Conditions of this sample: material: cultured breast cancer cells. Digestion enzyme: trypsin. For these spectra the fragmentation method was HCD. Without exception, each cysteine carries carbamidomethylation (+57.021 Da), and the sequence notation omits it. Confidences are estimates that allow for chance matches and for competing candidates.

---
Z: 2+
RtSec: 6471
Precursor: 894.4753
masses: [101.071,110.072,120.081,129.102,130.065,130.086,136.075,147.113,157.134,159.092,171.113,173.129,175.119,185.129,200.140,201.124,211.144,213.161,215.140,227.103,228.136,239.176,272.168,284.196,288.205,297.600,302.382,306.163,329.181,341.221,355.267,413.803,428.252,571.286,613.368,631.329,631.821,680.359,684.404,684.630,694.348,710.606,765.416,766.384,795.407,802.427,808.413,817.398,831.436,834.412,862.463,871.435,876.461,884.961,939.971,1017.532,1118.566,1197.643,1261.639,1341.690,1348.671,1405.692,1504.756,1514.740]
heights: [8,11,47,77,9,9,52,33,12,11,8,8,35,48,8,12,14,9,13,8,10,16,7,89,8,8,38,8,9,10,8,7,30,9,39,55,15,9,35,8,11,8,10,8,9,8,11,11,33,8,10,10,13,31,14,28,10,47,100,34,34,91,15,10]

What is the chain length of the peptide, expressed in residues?
The peptide has 16 residues.

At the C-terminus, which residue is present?
Arginine (R).

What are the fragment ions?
{"175.119": "y1 +R", "288.205": "y2 +L", "613.368": "y5 +PEV", "684.404": "y6 +A", "831.436": "y7 +M(ox)", "1017.532": "y8 +W", "1261.639": "y10 +PF", "631.329": "y10^2", "1348.671": "y11 +S", "1405.692": "y12 +G", "1504.756": "y13 +V", "802.427": "y14^2 +V", "185.129": "b2 +LA", "284.196": "b3 +V", "1197.643": "y10-CH4SO", "1341.690": "y12-CH4SO", "694.348": "y12-H2O^2", "157.134": "a2", "171.113": "int. AV", "213.161": "int. VL", "227.103": "int. PE", "120.081": "immonium F", "159.092": "immonium W"}

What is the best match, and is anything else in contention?
LAVVGSPFWM(ox)APEVLR
Match confidence: 0.99

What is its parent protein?
Dual specificity testis-specific protein kinase 2 (TESK2, Q96S53), residues 214 to 229.